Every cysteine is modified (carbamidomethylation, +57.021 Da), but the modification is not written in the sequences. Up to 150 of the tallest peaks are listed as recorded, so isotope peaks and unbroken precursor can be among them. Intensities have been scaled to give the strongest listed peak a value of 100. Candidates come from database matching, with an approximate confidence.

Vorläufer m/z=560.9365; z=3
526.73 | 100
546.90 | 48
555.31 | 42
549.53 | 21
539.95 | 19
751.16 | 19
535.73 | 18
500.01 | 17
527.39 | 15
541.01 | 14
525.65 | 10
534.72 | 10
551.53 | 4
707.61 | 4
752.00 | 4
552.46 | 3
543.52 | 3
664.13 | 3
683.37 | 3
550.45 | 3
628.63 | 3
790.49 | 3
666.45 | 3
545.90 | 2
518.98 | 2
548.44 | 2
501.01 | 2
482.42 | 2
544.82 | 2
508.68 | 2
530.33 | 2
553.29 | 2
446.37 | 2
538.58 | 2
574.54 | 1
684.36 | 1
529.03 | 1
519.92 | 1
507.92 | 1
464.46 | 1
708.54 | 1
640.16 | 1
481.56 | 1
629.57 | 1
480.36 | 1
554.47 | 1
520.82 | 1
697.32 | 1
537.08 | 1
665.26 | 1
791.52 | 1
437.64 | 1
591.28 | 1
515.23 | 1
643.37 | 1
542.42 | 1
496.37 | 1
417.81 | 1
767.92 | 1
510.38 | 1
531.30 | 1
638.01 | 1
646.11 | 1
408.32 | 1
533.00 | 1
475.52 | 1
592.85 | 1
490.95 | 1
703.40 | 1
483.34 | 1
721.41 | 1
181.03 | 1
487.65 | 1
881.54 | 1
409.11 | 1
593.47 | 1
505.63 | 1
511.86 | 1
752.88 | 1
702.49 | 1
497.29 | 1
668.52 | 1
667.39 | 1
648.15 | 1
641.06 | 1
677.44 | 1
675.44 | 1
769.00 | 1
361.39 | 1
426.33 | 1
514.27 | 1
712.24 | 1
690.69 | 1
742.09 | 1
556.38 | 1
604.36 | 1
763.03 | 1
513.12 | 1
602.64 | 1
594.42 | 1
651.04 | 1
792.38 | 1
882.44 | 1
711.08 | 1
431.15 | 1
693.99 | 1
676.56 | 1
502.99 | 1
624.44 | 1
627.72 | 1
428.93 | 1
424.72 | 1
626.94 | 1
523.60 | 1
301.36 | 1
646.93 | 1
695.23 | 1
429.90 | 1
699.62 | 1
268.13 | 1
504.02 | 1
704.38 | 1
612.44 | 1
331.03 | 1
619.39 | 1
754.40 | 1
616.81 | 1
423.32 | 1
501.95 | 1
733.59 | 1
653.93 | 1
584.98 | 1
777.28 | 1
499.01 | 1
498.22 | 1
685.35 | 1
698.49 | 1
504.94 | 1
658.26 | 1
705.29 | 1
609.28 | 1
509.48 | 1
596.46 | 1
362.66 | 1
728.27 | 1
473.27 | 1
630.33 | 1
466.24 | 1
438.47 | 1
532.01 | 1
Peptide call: (+43.01)-HSSAAADAHGEGSSLLK, 85%; none of these, 15%
Modifications: carbamylation on the N-terminus | Chemical formula: C68H109N23O27 | Theoretical neutral mass: 1679.7863 Da | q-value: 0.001 | From protein: Oxidation resistance protein 1 (Oxr1, Q4KMM3)
Labelled peaks: 500.01: y10++ | 548.44: y11-H2O++ | 555.31: p-H2O+++ | 628.63: y13++ | 664.13: y14++ | 683.37: b7+ | 684.36: b7+ 13C | 707.61: y15++ | 751.16: y16++ | 790.49: y8+ | 791.52: y8+ 13C

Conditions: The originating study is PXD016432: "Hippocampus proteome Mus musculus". Sample from Mus musculus. Enzyme used for proteolysis: trypsin. MS instrument: Orbitrap Fusion ETD | fragmentation: CID. Expect fragment mass errors of up to 0.5 m/z.